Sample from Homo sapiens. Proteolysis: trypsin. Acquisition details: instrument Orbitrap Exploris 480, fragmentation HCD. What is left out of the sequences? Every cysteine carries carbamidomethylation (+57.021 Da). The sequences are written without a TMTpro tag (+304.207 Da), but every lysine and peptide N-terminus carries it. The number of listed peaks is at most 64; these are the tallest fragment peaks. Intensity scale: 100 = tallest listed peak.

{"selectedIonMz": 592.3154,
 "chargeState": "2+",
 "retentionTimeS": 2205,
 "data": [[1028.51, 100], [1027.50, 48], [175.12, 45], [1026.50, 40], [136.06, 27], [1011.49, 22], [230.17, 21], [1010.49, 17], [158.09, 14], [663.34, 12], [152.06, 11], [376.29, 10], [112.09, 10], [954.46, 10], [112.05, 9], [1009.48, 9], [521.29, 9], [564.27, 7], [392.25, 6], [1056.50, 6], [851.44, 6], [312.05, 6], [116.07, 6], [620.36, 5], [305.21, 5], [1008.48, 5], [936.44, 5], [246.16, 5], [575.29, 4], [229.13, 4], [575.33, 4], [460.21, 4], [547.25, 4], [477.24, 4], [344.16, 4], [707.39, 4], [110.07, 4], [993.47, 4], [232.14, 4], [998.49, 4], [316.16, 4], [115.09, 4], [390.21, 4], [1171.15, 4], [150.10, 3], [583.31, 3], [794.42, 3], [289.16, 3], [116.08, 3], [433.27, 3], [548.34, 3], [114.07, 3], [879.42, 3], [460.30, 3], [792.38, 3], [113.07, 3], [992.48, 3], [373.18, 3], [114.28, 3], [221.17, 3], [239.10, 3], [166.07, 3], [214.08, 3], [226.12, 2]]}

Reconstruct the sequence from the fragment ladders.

The precursor m/z of 592.3154 at charge 2+ translates to a neutral mass of 1182.616 Da.

The y series goes from the C-terminus, and its starting value is water plus a proton (19.018):
y1 175.12: +156.10 = R
y2 246.16: +71.04 = A
y4 390.21: +144.05 = a gap consistent with G + S
y5 477.24: +87.03 = S
y6 564.27: +87.03 = S
y7 663.34: +99.07 = V
y8 792.38: +129.04 = E
MH+ - last y ion: 391.24 = S with the terminal +304.21

The b-ion series, read from the N-terminus, with a start of 1.007 (one proton):
b1 392.25: +391.24 = S with the terminal +304.21
b2 521.29: +129.04 = E
b3 620.36: +99.07 = V
b4 707.39: +87.03 = S
b5 794.42: +87.03 = S
b6 851.44: +57.02 = G
From the end of the b ladder to the whole peptide (MH+, less water): 314.17 = an unassigned stretch

Across the two ladders, b 851.44 to the complement of y 246.16: 87.03 = S

The spectrum is assigned to SEVSSGSAR, calculated mass 1182.617 Da.

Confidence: 99%
Fragment matches:
175.12 y1
246.16 y2
390.21 y4
477.24 y5
564.27 y6
663.34 y7
792.38 y8
392.25 b1
521.29 b2
620.36 b3
707.39 b4
794.42 b5
851.44 b6
158.09 y1-NH3
229.13 y2-NH3
316.16 y3-NH3
373.18 y4-NH3
460.21 y5-NH3
547.25 y6-NH3
583.31 p-H2O^2
112.09 Imm-R-NH3
305.21 intact tag